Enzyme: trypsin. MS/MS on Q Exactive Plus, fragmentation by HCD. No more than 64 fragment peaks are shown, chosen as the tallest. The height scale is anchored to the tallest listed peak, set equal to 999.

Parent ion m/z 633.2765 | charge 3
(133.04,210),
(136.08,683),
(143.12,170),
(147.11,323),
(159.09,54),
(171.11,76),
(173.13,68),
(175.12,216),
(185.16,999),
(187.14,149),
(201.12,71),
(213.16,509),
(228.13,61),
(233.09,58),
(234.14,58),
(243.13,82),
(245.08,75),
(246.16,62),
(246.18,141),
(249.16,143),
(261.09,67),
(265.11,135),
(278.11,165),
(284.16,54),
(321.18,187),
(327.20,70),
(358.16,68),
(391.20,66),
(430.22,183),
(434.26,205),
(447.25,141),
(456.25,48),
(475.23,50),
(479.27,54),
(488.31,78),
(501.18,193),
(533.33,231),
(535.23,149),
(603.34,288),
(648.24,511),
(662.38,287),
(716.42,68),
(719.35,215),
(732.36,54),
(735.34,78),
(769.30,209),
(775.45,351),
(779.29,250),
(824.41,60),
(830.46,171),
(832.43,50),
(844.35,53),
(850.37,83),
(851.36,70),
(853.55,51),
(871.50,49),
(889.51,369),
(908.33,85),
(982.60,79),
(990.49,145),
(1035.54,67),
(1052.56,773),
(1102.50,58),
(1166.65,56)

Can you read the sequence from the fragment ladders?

The precursor m/z of 633.2765 at charge 3+ translates to a neutral mass of 1896.808 Da.

y-ion series, C-terminus onward, starting at 19.018 (water plus a proton):
y1 147.11: +128.09 = K
y2 246.18: +99.07 = V
y4 488.31: +242.13 = a gap that could be E + L/I, or K + N
y5 603.34: +115.03 = D
y6 716.42: +113.08 = L/I
y7 830.46: +114.04 = N
y8 990.49: +160.03 = C(+57.02)
What remains between the final y ion and the whole peptide (MH+)? 907.32 = residues not identified by this step

Starting from a proton (1.007), the b series reads from the N-terminus:
b(n) 501.18: +500.17 = residues not identified by this step
b(n) 648.24: +147.06 = F
b(n) 779.29: +131.05 = M
b(n) 908.33: +129.04 = E

That gives [500.17 Da]FMEC[Carbamidomethyl]NLD[242.13 Da]VK; these steps do not settle the rest. L stands for leucine or isoleucine, which have the same mass.

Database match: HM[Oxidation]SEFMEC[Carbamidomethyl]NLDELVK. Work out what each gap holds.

The gap of 500.17 is HM[Oxidation]SE, calculated 500.169.
The gap of 242.13 is EL, calculated 242.127.
The whole peptide comes to 1896.806 Da, against 1896.808 measured.

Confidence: high
Explained peaks: 648.24 (b5), 147.11 (y1), 603.34 (y5), 779.29 (b6), 133.04 (imm. C(cam)), 501.18 (b4), 830.46 (y7), 990.49 (y8), 246.18 (y2), 908.33 (b7), 488.31 (y4), 358.16 (int(LDE)), 716.42 (y6), 1102.50 (y9-NH3)